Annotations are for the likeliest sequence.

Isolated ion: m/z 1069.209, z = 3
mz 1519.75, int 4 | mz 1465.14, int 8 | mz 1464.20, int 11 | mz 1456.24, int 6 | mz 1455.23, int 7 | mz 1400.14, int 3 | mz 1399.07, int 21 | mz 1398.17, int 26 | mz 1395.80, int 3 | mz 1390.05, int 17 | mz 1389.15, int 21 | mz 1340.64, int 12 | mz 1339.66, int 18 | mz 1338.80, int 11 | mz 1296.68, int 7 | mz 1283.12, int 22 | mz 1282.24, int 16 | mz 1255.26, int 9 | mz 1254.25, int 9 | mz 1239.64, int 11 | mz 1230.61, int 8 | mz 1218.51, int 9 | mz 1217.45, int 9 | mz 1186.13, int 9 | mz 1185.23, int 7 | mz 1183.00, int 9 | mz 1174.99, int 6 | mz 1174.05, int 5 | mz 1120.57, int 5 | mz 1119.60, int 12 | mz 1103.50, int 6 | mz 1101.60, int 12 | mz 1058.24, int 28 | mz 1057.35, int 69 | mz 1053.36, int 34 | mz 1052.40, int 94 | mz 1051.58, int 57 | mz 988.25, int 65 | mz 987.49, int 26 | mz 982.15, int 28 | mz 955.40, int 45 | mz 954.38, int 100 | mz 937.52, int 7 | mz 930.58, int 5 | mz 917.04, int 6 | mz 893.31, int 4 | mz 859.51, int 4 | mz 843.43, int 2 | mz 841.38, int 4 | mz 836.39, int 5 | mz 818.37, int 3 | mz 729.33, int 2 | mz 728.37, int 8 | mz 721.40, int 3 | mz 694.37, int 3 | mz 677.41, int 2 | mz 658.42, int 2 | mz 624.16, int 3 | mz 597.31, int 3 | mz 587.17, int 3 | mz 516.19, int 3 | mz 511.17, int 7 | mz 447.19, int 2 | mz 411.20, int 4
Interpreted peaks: y3 = 411.20, y5 = 597.31, y6 = 728.37, y7 = 841.38, y9 = 1103.50, y10 = 1217.45, y12^2 = 721.40, y15^2 = 917.04, y18^2 = 1119.60, y20^2 = 1254.25, y21^2 = 1283.12, y22^2 = 1339.66, y22^3 = 893.31, y23^2 = 1395.80, y25^3 = 988.25, b8 = 836.39, b18^2 = 1052.40, b19^2 = 1101.60, b20^2 = 1183.00, b21^2 = 1239.64, b24^2 = 1398.17, b25^2 = 1464.20, y8-NH3 = 987.49, b5-H2O = 511.17, b8-H2O = 818.37, b20-H2O^2 = 1174.05, b21-H2O^2 = 1230.61, b24-H2O^2 = 1389.15, b25-H2O^2 = 1455.23, y6 13C = 729.33, y10 13C = 1218.51
Candidate sequences:
- EDGNILGHK(+4.03)LEYNYNSHNVYIMADK(+4.03)QK(+4.03) (0.99)
Mods: a SILAC label on K9, a SILAC label on K25 and a SILAC label on K27
Share of listed intensity explained: 44%
Precursor neutral mass: 3204.605 Da

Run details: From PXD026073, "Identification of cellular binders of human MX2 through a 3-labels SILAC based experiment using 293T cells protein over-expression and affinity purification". Material from Homo sapiens was analysed. Experimental condition: strain: 293T; material: cell lysate; extract: streptavidin affinity purification. Digested with trypsin. Analysis was carried out on LTQ Orbitrap Velos. Fragment m/z values are accurate only to about 0.5.